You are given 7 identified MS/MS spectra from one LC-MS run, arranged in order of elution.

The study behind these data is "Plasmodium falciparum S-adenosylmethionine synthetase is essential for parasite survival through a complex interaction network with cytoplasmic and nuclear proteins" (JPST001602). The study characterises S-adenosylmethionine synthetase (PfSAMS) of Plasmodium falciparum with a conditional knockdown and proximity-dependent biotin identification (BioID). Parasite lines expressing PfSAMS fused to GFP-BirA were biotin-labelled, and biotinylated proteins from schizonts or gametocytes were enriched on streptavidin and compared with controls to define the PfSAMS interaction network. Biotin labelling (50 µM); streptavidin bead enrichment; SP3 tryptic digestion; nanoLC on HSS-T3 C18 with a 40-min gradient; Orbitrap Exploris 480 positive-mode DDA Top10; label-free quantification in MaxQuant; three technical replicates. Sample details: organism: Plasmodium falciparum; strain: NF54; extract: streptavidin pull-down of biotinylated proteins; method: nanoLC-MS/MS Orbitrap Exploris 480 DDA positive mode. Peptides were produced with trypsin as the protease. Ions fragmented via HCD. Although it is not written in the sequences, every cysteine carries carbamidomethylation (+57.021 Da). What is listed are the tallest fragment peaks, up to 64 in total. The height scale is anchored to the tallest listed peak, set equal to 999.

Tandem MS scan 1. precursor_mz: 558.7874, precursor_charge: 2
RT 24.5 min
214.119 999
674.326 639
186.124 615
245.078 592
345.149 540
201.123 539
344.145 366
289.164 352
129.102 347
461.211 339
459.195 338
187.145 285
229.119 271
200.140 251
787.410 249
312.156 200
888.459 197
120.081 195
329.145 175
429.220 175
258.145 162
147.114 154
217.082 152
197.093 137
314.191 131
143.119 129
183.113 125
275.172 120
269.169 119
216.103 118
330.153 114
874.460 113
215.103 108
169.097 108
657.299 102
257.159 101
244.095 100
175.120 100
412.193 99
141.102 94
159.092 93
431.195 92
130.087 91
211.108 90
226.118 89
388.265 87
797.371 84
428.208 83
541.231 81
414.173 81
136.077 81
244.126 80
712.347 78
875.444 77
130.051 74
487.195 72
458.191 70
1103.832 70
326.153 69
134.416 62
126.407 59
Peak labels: [(674.33, "y6"), (201.12, "a2"), (289.16, "y2"), (461.21, "y4"), (229.12, "b2"), (787.41, "y7"), (312.16, "b3-H2O"), (888.46, "y8"), (657.30, "y6-NH3"), (175.12, "y1"), (211.11, "b2-H2O")]
Rank 1: DLTINVGDNR (99%)

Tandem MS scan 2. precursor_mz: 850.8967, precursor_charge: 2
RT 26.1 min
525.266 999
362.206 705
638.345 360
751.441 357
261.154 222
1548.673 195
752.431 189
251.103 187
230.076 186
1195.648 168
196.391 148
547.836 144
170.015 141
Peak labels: [(525.27, "y4"), (362.21, "y3"), (638.35, "y5"), (751.44, "y6"), (261.15, "y2"), (251.10, "a2"), (230.08, "internal-DN")]
Rank 1: YDNNDDNVLLYTNK (90%)

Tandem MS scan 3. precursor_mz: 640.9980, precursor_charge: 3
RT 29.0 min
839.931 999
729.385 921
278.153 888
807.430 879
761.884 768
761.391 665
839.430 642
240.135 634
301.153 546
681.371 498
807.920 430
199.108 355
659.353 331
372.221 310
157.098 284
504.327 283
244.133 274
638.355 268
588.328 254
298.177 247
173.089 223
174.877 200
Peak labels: [(839.93, "y15^2+i"), (729.39, "y13-CH4SO^2"), (278.15, "y2"), (761.39, "y13^2"), (839.43, "y15^2"), (301.15, "b4"), (681.37, "y12^2"), (504.33, "y4"), (244.13, "b3"), (588.33, "y10^2")]
Rank 1: SGVGVCSVGVM[Oxidation]RPDLIMK (90%)

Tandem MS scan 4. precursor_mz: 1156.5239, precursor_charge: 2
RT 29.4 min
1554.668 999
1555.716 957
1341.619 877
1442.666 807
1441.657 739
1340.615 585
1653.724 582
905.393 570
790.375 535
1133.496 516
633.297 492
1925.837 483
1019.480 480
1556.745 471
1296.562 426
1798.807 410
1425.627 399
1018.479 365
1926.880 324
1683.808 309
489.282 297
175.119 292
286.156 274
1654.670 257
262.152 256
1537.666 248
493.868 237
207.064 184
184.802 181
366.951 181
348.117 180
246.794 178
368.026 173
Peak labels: [(1554.67, "y13"), (1653.72, "y14"), (905.39, "y8"), (790.38, "y7"), (1133.50, "y10"), (1925.84, "y17"), (1296.56, "y11"), (1425.63, "y12"), (1018.48, "y9"), (489.28, "y4"), (175.12, "y1"), (286.16, "b2"), (262.15, "y2")]
Rank 1: VWTSGQVEEYDLDADDINSR (99%)

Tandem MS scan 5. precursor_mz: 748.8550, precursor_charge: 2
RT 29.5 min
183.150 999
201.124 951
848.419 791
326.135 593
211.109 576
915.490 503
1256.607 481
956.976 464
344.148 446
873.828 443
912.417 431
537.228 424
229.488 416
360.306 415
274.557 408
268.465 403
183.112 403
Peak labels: [(201.12, "a2"), (848.42, "y7-CH4SO"), (326.14, "b3-H2O"), (211.11, "b2-H2O"), (344.15, "b3"), (912.42, "y7"), (537.23, "y4")]
Rank 1: EVDIQFIDM[Oxidation]NEK (90%)

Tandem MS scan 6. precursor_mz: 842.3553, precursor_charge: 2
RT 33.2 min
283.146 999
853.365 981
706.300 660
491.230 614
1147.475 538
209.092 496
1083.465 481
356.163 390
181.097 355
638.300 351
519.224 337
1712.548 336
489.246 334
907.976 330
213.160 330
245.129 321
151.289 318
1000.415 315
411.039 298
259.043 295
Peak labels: [(853.37, "y7"), (706.30, "y6"), (1147.48, "y9"), (209.09, "b2-H2O"), (356.16, "b3-H2O"), (519.22, "b4-H2O"), (489.25, "y4"), (245.13, "internal-PF"), (1000.42, "y8")]
Rank 1: EPFYFM[Oxidation]FGCNNNK (90%)

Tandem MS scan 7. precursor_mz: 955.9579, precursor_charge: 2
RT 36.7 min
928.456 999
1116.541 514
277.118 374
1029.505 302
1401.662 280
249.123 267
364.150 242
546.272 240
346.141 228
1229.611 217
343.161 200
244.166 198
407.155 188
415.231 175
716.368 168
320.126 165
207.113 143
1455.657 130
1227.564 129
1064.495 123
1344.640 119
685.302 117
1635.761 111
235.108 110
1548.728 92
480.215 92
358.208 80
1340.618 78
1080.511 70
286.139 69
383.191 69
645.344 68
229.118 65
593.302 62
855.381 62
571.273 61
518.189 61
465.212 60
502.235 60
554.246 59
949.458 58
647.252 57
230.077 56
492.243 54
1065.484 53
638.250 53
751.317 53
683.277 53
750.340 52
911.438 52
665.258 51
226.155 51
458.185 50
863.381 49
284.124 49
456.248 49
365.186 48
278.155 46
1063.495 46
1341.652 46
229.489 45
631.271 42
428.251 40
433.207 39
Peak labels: [(343.16, "b3"), (1455.66, "y12"), (1227.56, "y10"), (1064.50, "y9"), (480.22, "y4"), (1340.62, "y11"), (229.12, "b2"), (593.30, "y5"), (571.27, "b5"), (554.25, "b5-NH3"), (949.46, "y8"), (456.25, "b4"), (365.19, "y3"), (278.16, "y2"), (428.25, "a4")]
Rank 1: IDNLDLYDENIIDSMK (90%)